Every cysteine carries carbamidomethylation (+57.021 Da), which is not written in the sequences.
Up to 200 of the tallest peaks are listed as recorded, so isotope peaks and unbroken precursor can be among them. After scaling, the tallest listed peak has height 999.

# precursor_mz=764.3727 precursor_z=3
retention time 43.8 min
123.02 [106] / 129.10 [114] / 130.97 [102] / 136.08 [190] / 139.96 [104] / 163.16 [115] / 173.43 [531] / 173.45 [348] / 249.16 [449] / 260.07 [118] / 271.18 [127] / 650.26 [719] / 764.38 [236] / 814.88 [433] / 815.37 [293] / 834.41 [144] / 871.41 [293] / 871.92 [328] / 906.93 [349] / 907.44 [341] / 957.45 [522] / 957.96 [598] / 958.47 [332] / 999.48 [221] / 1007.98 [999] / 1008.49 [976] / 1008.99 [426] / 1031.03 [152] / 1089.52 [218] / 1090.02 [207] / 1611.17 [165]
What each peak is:
y16(2+)	814.88
y17(2+)	871.41
y18(2+)	906.93
y19(2+)	957.45
y20(2+)	1007.98
y21(2+)	1089.52
b16(2+)	834.41
y20-NH3(2+)	999.48
a2	249.16
imm(Y)	136.08
y16(2+) isotope	815.37
y17(2+) isotope	871.92
y18(2+) isotope	907.44
y19(2+) isotope	957.96
y19(2+) 2nd isotope	958.47
y20(2+) isotope	1008.49
y20(2+) 2nd isotope	1008.99
y21(2+) isotope	1090.02
Rank 1: IYTTALSDRDQAGSSTGHPASR (very likely, 90%)
Modifications: none | Calculated monoisotopic mass: 2290.0938 Da | Share of listed intensity explained: 71% | From protein: E3 ubiquitin-protein ligase MYCBP2 (Mycbp2, Q7TPH6) | Protein's organism: Mus musculus | Precursor neutral mass: 2290.096 Da | Order taken from the database: S7-T16, G17-R22

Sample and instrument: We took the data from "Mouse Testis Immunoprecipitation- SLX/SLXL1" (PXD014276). The sample material stems from Mus musculus. Conditions of this sample: material: testis lysate; treatment: SLX/SLXL1 antibody immunoprecipitation. Protease: trypsin. The data were collected using HCD fragmentation.